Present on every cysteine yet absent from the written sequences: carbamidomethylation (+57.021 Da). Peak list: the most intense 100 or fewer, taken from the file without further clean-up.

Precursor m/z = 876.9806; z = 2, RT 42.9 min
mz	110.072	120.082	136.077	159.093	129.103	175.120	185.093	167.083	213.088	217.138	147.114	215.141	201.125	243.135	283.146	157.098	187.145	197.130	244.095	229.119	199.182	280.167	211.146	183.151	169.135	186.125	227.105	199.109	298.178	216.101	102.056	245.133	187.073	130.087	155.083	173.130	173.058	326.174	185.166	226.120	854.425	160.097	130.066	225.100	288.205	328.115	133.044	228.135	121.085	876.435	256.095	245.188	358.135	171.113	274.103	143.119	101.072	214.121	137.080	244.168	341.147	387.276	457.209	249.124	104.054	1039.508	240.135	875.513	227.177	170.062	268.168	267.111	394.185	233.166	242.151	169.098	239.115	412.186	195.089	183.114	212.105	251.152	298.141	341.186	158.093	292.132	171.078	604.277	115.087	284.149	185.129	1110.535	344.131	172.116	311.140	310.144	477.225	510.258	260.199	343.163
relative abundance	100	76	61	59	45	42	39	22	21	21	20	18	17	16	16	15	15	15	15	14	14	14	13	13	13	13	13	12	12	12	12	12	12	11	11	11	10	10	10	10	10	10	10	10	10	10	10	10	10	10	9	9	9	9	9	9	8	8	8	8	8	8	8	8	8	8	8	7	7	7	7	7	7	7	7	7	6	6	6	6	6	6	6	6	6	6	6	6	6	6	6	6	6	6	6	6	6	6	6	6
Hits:
* DGANVFLHGGAATPSLLL [60%]
Precursor neutral mass: 1751.947 Da
Annotation: y2 = 245.188; b2 = 173.058; b3 = 244.095; b4 = 358.135; b5 = 457.209; b6 = 604.277; b8 = 854.425; b11 = 1039.508; b12 = 1110.535; y2-H2O = 227.177; a3 = 216.101; int. PSL-H2O = 280.167; int. PSL = 298.178; int. AATP = 341.186; Imm-H = 110.072; Imm-F = 120.082; Imm-F isotope = 121.085

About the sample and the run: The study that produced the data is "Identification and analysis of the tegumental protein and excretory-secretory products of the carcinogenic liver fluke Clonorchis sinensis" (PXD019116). The study covers Rattus norvegicus and Clonorchis sinensis. Conditions of this sample: time: adult stage. Cleaved with trypsin. The instrument was LTQ Orbitrap Elite.